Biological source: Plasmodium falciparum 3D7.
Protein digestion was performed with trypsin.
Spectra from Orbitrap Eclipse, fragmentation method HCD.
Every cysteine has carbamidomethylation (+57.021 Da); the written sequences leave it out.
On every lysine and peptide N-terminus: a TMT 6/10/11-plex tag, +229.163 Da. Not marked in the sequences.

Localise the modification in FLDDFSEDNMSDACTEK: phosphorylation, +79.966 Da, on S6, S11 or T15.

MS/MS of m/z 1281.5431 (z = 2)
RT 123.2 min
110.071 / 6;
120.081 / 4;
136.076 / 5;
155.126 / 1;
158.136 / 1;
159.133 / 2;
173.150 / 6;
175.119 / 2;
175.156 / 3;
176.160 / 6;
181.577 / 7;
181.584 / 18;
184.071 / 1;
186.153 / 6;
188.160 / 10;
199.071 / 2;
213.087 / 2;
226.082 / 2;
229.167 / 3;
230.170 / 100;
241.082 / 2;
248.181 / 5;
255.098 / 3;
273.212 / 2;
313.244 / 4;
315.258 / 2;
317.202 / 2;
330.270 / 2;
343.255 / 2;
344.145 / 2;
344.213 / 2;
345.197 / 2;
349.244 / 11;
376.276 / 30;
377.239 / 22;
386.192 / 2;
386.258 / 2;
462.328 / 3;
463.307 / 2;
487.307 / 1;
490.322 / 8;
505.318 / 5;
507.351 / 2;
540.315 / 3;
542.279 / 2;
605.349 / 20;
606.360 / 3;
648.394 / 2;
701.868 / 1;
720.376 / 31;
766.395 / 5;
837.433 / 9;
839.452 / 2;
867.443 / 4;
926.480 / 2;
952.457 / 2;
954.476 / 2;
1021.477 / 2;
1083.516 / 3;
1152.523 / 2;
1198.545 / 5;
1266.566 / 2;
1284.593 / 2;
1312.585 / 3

The site is S11, that is, FLDDFSEDNMS(ph)DACTEK. Ion evidence (y3 at 606.360, y4 at 766.395 and y5 at 837.433) fits S11, not T15. Agreement with b7 at 1083.516, b8 at 1198.545 and b9 at 1312.585 is found for S11 but not for S6.

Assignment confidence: 99%
Assignments:
  230.170 whole tag
  720.376 b4
  376.276 y1
  377.239 b1
  605.349 b3
  349.244 a1
  837.433 y5
  490.322 b2
  766.395 y4
  505.318 y2
  1198.545 b8
  120.081 imm F
  867.443 b5
  606.360 y3
  1312.585 b9
  462.328 a2
  1083.516 b7
  1152.523 y8-H3PO4
  344.145 internal LDD
  1021.477 y7-H3PO4
  1266.566 y9-H3PO4
  954.476 b6
  926.480 a6
  839.452 a5
  952.457 y6
  1284.593 a9
  487.307 y2-H2O